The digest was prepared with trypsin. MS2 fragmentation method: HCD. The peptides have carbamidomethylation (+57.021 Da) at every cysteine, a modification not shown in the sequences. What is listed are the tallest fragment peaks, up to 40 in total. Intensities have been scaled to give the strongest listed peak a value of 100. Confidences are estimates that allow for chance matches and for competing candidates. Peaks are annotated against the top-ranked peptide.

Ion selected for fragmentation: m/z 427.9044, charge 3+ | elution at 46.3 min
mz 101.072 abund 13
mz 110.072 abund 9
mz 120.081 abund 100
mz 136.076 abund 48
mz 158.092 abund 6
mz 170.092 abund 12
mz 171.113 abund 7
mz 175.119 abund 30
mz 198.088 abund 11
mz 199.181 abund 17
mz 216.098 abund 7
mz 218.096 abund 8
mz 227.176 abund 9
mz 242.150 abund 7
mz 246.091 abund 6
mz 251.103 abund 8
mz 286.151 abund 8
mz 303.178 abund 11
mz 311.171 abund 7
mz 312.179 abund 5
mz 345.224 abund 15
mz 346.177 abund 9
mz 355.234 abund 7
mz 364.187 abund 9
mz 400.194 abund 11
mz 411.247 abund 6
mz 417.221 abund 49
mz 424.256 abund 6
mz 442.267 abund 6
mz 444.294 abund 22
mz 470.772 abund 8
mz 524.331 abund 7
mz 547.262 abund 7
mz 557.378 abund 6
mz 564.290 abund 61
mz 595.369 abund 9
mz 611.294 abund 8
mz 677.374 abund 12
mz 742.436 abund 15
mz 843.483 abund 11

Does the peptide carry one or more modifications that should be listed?
No modifications to list.

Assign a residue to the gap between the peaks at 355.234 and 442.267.
The gap comes to 87.033. The residue that fits is serine (S), residue mass 87.032.

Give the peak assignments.
175.119 -> y1+ +R; 303.178 -> y2+ +Q; 417.221 -> y3+ +N; 564.290 -> y4+ +F; 677.374 -> y5+ +L; 227.176 -> b2+ +IL; 355.234 -> b3+ +Q; 442.267 -> b4+ +S; 158.092 -> y1-NH3+; 286.151 -> y2-NH3+; 400.194 -> y3-NH3+; 547.262 -> y4-NH3+; 424.256 -> b4-H2O+; 199.181 -> a2+; 198.088 -> int(QS-H2O); 216.098 -> int(QS); 242.150 -> int(LQ); 251.103 -> int(SY); 346.177 -> int(SYL-H2O); 364.187 -> int(SYL); 101.072 -> imm. Q; 120.081 -> imm. F; 136.076 -> imm. Y

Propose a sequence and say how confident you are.
ILQSYLFNQR
Match confidence: 99%
Another precursor seems to contribute: NMVPTFALVHR, 3+, precursor 428.90. Ions: 246.091 -> b2+; 312.179 -> y2+; 411.247 -> y3+; 524.331 -> y4+; 595.369 -> y5+; 742.436 -> y6+; 843.483 -> y7+